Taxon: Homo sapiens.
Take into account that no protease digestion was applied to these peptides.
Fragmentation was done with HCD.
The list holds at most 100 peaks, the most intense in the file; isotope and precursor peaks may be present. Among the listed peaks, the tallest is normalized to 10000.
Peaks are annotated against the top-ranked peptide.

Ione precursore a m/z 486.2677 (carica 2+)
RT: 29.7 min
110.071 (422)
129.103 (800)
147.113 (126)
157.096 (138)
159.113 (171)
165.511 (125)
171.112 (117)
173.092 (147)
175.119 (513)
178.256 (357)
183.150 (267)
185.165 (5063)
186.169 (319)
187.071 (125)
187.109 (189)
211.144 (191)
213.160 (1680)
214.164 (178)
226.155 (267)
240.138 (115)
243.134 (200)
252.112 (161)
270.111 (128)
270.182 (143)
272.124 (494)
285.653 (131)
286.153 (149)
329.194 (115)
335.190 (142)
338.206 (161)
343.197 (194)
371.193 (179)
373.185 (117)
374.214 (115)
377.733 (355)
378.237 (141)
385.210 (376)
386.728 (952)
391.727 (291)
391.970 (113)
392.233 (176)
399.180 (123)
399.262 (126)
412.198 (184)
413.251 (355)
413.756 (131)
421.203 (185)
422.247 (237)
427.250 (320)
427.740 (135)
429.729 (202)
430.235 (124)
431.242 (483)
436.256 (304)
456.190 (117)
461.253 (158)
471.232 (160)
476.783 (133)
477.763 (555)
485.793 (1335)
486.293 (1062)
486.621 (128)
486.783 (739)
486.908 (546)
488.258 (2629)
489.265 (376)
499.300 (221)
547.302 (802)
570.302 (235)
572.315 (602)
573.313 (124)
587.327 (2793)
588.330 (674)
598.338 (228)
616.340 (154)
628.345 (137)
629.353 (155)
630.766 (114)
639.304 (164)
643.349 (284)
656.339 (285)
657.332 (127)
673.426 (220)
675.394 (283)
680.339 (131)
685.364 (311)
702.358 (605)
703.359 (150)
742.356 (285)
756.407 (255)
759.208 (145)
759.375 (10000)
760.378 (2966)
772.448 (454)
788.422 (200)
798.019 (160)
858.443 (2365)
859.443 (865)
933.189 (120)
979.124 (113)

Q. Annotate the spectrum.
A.
175.119 y1
374.214 y3
431.242 y4
488.258 y5
587.327 y6
702.358 y7
759.375 y8
858.443 y9
429.729 y9 2+
213.160 b2
270.182 b3
385.210 b4
286.153 y2-NH3
471.232 y5-NH3
570.302 y6-NH3
285.653 y6-NH3 2+
742.356 y8-NH3
185.165 a2
129.103 VG-CO internal
157.096 VG internal
272.124 VGD internal
371.193 VGDV internal
186.169 a2 M+1
214.164 b2 M+1
430.235 y9 2+ M+1
489.265 y5 M+1
588.330 y6 M+1
703.359 y7 M+1
760.378 y8 M+1
859.443 y9 M+1

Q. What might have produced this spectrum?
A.
  IVGDVGGAQR (secure, 99%)